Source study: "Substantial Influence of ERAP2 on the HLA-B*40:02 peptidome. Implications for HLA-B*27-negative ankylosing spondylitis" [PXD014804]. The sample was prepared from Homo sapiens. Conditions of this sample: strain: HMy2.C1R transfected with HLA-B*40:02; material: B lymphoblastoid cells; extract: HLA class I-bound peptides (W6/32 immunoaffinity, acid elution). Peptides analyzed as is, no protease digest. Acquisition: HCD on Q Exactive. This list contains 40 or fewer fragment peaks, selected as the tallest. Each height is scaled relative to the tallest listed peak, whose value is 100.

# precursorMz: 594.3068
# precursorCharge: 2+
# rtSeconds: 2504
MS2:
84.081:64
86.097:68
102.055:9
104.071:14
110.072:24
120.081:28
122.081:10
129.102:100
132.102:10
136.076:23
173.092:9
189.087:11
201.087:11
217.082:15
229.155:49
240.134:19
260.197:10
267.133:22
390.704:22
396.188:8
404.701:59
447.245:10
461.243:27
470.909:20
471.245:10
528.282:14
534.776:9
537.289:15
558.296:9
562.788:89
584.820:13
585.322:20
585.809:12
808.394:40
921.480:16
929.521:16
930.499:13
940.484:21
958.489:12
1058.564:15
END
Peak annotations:
mz,ion
86.097,Imm-L/I
84.081,Imm-K-NH3
404.701,b7 2+
808.394,b7
120.081,Imm-F
461.243,b8 2+
110.072,Imm-H
267.133,y2
240.134,b2-H2O
921.480,b8
534.776,b9 2+
102.055,y1-H2O
396.188,b7-NH3 2+
Possible sequences:
- KEIENGHIFT (fairly confident)
Modifications: none
Precursor mass error: +0.7 ppm
Bonds covered: 3 of 9
Source protein: Cullin-3 (CUL3, Q13618)
Precursor neutral mass: 1186.599 Da